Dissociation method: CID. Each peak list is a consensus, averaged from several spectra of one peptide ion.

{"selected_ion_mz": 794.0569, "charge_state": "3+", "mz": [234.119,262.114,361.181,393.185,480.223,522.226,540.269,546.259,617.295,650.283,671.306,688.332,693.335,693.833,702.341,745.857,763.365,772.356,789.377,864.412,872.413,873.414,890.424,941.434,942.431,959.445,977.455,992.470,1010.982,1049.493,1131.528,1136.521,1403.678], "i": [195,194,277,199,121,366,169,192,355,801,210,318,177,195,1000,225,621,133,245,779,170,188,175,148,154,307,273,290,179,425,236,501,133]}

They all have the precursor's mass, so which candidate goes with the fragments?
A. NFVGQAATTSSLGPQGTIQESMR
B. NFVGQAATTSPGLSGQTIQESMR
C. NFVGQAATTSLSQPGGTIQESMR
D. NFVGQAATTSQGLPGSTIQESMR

B, which is NFVGQAATTSPGLSGQTIQESMR. The number of matched b and y ions is 17 for A, 20 for B, 16 for C and 16 for D.

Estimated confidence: secure
Assigned peaks: 393.185: y3, 522.226: y4, 650.283: y5, 763.365: y6, 864.412: y7, 992.470: y8, 1049.493: y9, 1136.521: y10, 1403.678: y13, 702.341: y13++, 745.857: y14++, 262.114: b2, 361.181: b3, 546.259: b5, 617.295: b6, 688.332: b7, 789.377: b8, 890.424: b9, 977.455: b10, 1131.528: b12, 693.335: y13-H2O++, 693.833: y13-NH3++, 671.306: b7-NH3, 772.356: b8-NH3, 872.413: b9-H2O, 959.445: b10-H2O, 234.119: a2, 540.269: internal-PGLSGQ, 873.414: b9-H2O isotope